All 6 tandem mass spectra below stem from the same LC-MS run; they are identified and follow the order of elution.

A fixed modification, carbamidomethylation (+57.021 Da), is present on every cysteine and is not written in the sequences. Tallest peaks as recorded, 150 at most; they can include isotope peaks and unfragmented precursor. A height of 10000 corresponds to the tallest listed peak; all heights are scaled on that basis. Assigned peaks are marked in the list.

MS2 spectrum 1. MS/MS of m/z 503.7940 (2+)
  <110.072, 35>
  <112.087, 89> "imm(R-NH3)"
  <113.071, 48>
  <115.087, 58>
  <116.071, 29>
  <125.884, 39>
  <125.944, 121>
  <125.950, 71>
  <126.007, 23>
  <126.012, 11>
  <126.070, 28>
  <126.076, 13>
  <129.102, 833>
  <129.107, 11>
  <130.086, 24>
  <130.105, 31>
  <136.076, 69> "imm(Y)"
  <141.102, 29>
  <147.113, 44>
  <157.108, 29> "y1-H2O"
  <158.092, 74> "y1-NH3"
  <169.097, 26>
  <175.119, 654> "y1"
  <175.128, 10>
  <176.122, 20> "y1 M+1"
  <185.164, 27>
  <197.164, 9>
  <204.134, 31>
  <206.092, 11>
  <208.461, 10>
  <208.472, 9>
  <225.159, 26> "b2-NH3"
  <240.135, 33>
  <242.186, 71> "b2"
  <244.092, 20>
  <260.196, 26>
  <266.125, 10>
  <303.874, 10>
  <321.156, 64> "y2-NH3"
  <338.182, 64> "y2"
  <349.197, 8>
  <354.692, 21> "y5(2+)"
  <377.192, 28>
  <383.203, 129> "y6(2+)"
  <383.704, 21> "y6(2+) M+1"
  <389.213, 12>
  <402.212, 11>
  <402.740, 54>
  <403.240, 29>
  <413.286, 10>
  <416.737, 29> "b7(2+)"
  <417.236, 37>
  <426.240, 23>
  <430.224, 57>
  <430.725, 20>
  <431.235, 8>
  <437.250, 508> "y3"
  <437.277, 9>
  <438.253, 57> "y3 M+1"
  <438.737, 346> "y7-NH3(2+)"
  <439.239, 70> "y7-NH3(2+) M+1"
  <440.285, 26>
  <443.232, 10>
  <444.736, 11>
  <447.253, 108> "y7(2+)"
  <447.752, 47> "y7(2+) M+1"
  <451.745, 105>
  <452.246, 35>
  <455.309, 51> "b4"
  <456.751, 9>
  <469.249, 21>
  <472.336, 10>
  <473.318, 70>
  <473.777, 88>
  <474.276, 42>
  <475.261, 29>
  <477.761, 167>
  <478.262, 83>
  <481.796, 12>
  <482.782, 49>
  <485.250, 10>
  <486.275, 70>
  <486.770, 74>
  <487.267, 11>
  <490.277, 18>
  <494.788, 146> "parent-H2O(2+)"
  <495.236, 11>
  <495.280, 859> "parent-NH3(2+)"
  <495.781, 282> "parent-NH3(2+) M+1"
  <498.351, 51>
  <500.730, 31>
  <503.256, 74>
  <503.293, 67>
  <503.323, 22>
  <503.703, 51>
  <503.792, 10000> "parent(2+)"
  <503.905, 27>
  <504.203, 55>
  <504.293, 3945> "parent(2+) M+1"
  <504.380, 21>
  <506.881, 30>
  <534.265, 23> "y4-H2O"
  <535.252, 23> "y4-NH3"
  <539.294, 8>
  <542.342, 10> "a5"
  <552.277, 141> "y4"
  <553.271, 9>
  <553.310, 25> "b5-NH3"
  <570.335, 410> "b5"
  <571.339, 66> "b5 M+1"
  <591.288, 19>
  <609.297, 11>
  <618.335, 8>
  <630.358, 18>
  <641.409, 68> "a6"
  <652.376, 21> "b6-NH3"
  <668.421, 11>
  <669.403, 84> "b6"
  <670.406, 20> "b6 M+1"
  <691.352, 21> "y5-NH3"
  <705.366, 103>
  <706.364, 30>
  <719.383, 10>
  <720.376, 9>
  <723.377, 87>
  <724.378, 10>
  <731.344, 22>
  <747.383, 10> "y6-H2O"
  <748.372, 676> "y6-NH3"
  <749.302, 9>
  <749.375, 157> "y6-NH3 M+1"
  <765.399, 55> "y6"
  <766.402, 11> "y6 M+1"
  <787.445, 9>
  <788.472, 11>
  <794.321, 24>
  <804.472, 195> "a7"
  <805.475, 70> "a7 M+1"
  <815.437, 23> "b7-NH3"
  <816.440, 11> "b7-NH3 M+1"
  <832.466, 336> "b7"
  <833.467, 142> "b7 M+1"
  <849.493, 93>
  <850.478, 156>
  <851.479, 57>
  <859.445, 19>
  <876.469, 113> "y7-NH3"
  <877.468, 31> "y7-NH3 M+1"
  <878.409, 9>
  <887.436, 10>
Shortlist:
  LKGRDVYR (99%)
Bond coverage: 7 of 7 | Observed mass: 1005.573 Da

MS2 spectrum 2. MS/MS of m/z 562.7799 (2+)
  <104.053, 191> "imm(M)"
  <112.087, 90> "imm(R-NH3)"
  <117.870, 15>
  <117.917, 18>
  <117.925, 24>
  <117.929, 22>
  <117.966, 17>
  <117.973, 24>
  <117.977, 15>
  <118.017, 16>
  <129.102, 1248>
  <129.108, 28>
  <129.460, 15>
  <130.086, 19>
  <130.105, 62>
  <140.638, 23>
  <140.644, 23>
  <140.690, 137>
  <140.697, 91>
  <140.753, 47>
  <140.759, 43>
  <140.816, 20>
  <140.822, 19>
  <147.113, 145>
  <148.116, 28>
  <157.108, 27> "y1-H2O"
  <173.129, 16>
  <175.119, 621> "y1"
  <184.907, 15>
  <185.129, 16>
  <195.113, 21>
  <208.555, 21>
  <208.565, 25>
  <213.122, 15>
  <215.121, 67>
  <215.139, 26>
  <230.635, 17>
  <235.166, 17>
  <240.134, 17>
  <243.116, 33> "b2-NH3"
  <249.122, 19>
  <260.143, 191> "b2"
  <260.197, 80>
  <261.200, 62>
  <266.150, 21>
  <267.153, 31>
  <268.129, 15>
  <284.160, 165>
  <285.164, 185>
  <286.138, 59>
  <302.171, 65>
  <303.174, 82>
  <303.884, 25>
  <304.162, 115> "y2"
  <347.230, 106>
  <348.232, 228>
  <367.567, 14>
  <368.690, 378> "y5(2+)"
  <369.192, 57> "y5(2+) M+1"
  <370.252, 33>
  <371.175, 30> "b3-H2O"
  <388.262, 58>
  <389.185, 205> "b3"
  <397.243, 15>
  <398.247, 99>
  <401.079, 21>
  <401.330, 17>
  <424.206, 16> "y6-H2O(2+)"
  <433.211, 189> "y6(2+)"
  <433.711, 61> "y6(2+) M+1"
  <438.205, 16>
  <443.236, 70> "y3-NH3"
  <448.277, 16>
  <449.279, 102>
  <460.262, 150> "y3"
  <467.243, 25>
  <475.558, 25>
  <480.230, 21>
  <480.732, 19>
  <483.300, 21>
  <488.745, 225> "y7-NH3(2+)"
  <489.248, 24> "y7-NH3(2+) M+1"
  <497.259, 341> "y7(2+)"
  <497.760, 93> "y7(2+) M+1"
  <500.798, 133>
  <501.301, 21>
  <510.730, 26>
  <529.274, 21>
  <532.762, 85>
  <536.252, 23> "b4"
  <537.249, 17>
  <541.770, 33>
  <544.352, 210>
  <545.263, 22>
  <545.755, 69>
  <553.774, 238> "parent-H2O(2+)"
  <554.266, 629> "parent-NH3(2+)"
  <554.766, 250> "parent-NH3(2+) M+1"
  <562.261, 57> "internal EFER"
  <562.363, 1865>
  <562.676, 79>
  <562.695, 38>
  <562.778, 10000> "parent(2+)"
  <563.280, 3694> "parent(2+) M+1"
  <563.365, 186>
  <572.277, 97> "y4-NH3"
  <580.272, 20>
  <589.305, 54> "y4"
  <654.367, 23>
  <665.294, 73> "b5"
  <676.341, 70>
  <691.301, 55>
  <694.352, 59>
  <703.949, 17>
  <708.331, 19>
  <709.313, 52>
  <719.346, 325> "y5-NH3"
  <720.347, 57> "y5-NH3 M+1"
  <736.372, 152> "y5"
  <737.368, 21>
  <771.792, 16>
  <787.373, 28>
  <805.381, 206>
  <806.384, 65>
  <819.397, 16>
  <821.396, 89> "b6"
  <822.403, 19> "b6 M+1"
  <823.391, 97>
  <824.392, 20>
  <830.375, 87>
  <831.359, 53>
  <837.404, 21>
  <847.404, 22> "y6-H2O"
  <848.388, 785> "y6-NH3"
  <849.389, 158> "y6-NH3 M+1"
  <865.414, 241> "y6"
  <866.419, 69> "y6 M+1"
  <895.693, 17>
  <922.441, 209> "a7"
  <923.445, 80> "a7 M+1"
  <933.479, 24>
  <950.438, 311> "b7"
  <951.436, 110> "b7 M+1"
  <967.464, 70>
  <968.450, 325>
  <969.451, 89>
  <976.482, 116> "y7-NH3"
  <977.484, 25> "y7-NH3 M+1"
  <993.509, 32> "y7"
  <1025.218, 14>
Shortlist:
  MKEFERER (99%)
Bond coverage: 7 of 7 | Observed mass: 1123.545 Da

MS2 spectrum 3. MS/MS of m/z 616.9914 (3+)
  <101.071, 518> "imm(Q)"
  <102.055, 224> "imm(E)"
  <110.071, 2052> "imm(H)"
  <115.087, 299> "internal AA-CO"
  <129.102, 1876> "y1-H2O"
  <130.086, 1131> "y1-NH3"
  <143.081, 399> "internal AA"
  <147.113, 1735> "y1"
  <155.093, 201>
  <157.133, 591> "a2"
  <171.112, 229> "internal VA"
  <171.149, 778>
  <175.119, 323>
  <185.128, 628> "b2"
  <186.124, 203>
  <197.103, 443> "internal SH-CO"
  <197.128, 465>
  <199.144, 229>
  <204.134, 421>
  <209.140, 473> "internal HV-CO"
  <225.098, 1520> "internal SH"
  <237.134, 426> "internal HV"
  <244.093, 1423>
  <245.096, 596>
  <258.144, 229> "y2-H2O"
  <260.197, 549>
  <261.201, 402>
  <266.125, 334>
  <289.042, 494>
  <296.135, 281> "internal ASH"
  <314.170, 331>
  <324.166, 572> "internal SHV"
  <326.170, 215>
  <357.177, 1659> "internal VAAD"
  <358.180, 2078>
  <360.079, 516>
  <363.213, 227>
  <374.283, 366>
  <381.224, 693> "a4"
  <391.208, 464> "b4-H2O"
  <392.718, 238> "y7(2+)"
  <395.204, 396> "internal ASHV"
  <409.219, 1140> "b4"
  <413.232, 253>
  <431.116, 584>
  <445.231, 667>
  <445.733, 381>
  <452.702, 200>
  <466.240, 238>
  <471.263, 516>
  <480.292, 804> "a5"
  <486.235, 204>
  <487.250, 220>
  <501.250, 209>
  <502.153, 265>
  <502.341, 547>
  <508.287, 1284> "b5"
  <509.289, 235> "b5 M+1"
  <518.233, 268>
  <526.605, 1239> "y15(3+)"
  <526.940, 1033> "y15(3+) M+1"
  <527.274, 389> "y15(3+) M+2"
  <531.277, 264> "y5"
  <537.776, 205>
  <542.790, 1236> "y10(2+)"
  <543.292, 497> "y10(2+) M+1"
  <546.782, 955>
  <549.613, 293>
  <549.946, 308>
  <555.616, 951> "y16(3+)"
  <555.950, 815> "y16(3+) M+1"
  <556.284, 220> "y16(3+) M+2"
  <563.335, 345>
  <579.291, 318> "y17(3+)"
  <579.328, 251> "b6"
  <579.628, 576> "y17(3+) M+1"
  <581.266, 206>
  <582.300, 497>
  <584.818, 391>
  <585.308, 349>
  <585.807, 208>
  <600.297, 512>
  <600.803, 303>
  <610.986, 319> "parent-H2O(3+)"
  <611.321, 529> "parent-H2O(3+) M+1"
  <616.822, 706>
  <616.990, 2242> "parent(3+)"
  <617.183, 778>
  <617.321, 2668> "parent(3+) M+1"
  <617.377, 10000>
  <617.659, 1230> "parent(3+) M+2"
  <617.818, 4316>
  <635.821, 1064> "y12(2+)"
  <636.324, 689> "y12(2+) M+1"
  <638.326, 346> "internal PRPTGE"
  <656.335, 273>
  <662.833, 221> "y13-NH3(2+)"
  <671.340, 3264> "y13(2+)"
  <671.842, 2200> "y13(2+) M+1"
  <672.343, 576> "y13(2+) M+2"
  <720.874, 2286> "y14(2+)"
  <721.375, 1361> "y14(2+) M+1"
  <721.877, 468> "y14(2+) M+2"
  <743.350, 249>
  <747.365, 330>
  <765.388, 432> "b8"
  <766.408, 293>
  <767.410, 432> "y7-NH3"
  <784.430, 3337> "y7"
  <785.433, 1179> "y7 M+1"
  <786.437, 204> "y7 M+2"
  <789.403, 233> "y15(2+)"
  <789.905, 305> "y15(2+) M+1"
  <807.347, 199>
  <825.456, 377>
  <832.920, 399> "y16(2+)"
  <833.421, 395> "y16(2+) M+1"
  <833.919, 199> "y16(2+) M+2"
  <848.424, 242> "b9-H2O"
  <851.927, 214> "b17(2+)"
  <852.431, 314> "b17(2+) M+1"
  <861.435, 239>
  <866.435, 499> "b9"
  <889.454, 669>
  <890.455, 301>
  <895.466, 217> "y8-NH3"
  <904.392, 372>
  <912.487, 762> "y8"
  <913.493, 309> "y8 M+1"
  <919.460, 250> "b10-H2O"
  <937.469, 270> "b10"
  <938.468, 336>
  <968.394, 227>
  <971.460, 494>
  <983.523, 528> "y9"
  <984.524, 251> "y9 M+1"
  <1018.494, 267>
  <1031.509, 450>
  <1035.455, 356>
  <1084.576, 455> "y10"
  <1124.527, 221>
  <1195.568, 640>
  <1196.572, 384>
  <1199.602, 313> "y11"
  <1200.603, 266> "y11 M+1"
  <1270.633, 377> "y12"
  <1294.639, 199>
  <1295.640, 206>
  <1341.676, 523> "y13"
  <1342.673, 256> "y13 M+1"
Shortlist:
  LASHVAADTAQPRPTGEK (99%)
Bond coverage: 13 of 17 | Observed mass: 1847.952 Da

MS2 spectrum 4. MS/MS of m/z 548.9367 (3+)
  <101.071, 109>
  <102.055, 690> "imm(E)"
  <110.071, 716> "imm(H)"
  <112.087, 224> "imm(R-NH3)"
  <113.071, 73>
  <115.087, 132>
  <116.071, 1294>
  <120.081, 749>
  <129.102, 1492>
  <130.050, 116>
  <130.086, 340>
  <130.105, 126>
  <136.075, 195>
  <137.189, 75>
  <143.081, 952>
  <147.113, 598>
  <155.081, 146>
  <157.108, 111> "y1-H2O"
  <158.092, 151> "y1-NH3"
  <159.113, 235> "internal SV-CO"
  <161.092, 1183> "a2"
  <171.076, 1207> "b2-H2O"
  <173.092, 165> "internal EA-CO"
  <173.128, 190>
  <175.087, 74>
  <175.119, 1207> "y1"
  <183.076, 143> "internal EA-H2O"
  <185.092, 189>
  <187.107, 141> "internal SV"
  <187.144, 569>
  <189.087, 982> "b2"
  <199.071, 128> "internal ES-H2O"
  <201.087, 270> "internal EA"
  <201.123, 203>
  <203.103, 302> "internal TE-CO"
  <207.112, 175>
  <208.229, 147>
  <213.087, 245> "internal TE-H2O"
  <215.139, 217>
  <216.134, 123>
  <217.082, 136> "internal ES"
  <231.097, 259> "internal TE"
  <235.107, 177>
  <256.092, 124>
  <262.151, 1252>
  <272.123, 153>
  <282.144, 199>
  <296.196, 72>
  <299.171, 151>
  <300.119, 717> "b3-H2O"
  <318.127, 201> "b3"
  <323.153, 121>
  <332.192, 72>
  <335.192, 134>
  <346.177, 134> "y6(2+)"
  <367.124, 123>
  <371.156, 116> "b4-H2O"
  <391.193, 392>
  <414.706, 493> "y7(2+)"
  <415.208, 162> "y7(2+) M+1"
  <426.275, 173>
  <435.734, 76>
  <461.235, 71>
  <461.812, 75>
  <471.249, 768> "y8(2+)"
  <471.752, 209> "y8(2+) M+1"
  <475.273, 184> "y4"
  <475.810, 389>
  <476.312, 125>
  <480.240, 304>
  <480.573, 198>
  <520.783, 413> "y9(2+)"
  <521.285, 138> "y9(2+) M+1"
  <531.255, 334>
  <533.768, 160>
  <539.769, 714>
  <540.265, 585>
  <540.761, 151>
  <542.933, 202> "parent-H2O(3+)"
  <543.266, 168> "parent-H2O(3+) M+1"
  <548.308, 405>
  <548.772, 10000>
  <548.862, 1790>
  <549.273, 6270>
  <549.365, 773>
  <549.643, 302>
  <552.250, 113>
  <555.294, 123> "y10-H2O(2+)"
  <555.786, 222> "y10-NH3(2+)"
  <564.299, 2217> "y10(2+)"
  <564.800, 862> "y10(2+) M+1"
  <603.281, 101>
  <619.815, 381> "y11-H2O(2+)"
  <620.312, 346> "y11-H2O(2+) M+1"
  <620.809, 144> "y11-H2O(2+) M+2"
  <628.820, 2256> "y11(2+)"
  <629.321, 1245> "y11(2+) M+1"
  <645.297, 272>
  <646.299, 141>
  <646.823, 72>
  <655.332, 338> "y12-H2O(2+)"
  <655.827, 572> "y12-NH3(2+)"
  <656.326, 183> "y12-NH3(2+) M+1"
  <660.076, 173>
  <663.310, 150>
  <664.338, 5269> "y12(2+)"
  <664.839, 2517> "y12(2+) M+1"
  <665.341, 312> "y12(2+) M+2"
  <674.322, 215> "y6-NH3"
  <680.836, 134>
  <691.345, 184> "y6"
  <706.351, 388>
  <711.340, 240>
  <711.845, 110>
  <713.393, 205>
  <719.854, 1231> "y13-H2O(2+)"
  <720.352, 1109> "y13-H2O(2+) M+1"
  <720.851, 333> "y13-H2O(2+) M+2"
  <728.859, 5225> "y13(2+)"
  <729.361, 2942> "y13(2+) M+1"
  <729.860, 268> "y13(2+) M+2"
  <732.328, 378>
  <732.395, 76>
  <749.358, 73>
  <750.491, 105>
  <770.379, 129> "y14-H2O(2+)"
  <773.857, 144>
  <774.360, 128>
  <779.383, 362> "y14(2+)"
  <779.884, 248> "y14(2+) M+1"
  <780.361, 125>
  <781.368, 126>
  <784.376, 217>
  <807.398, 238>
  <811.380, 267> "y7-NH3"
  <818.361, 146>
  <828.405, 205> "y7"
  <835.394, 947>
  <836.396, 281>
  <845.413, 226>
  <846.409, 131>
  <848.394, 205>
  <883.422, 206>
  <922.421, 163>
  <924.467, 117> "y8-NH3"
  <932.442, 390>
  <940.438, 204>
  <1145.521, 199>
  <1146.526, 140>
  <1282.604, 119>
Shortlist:
  STEAESVLHSEGSRR (99%)
Bond coverage: 11 of 14 | Observed mass: 1643.788 Da

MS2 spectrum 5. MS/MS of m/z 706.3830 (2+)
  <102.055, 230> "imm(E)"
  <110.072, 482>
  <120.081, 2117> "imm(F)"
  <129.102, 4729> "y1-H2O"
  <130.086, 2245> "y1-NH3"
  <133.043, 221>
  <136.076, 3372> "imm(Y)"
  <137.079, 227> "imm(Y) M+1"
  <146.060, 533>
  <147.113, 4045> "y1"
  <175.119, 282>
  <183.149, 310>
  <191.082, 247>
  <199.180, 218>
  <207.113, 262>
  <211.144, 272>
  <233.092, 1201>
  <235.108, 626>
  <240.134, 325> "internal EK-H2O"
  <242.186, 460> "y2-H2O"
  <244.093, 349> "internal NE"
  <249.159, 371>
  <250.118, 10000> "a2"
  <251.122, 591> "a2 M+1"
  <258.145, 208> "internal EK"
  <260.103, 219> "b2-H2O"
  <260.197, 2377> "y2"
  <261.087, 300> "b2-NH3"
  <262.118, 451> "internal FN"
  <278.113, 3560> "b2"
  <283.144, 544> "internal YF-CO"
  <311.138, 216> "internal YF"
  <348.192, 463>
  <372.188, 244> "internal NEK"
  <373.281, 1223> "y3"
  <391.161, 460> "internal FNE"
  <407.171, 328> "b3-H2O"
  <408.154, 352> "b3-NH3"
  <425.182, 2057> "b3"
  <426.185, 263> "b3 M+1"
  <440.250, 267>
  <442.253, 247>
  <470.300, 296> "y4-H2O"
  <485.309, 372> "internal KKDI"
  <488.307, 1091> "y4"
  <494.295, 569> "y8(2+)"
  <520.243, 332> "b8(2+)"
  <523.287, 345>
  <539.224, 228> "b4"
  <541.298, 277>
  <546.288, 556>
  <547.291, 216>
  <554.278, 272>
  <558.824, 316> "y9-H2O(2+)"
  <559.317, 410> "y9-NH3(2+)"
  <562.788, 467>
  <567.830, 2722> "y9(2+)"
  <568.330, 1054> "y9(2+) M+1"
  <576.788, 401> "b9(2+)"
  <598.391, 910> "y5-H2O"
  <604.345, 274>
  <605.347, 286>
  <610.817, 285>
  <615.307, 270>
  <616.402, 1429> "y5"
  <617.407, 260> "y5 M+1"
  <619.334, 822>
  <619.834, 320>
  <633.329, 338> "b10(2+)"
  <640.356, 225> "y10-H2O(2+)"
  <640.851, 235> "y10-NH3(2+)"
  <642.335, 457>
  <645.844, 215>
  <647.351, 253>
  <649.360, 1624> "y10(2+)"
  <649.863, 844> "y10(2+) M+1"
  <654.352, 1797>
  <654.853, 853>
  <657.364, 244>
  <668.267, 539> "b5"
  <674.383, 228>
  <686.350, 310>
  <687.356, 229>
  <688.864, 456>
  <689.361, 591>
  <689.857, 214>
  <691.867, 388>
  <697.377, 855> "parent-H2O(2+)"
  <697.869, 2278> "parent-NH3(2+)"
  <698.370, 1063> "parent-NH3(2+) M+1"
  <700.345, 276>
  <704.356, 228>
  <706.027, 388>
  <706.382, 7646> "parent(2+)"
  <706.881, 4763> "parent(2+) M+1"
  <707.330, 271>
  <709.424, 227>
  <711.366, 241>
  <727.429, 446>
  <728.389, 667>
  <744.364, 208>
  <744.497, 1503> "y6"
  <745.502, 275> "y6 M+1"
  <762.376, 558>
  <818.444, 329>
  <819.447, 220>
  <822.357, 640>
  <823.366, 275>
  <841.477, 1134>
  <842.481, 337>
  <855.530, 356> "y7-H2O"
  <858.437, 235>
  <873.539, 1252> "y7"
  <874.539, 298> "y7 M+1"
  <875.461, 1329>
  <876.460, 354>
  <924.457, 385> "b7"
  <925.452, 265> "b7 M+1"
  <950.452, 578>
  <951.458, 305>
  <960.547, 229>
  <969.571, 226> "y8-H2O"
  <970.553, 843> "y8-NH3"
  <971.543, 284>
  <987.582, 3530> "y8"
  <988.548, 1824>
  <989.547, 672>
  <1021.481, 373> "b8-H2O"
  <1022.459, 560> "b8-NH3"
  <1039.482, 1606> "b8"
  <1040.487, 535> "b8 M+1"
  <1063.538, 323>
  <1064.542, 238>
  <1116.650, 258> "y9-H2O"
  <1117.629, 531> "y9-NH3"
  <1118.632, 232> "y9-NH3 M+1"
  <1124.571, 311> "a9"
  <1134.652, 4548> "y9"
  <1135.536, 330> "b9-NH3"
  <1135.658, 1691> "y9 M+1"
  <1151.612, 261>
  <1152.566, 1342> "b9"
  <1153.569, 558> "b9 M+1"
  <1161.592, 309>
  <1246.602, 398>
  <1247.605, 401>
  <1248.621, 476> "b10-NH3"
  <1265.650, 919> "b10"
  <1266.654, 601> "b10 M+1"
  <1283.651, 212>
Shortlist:
  NYFNEKKDILK (99%)
Bond coverage: 10 of 10 | Observed mass: 1410.751 Da

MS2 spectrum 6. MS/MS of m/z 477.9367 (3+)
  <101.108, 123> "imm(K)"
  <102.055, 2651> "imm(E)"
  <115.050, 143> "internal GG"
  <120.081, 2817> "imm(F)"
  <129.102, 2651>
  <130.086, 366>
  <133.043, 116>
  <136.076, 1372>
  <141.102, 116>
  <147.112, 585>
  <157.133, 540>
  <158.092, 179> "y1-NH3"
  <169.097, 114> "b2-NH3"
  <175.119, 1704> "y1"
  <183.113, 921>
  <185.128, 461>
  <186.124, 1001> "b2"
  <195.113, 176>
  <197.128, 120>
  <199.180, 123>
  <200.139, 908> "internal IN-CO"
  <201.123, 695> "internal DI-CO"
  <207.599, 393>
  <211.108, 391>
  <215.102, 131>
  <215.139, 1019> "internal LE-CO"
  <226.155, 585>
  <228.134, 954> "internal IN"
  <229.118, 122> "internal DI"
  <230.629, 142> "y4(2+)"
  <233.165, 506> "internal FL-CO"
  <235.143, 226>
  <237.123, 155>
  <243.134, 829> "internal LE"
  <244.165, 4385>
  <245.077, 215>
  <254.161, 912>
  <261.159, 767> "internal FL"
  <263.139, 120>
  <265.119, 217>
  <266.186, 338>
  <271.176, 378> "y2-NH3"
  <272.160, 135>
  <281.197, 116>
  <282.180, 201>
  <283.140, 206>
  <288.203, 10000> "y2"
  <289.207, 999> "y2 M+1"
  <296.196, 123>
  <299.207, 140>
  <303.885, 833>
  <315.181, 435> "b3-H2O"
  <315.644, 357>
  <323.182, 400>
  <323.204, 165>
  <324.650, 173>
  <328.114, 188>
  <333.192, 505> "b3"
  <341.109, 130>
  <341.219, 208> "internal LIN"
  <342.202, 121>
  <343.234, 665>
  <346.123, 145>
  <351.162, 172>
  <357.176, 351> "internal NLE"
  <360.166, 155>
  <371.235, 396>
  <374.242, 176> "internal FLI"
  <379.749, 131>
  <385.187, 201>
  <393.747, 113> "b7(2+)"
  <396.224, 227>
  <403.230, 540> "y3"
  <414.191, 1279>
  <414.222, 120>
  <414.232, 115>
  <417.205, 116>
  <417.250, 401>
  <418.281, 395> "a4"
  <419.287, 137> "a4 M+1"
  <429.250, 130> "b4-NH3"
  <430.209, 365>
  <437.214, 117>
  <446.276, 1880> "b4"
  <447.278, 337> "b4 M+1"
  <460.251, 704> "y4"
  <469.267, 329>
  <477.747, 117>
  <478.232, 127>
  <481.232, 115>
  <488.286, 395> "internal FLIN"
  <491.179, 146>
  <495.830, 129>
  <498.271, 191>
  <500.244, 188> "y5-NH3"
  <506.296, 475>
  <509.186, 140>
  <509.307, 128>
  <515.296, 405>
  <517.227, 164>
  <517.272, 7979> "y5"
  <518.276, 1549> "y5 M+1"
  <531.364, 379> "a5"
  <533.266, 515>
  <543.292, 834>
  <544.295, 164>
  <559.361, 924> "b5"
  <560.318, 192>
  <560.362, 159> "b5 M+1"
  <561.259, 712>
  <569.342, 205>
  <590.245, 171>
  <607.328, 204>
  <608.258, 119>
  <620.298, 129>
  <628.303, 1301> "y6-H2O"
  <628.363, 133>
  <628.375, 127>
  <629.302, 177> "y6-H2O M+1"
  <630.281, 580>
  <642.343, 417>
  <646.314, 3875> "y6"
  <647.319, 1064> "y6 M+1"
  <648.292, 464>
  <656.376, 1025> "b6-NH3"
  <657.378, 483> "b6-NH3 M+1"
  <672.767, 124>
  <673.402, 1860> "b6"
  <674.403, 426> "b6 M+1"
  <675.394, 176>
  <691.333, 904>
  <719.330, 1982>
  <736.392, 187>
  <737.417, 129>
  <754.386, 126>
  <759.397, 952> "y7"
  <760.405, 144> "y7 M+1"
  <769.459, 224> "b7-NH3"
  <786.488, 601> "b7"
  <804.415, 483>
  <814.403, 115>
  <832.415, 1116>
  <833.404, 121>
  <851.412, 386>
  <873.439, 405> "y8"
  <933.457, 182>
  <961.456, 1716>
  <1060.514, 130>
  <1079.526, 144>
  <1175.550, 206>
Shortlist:
  GKFLINLEGGDIR (99%)
Bond coverage: 11 of 12 | Observed mass: 1430.788 Da

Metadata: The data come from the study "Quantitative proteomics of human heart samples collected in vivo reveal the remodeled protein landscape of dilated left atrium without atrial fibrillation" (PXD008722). The sample was taken from Homo sapiens. Experimental condition: material: right atrium biopsy; clinical group: mitral valve regurgitation; fraction: 1. Proteins were digested with trypsin. Run on Q Exactive, fragmented with HCD.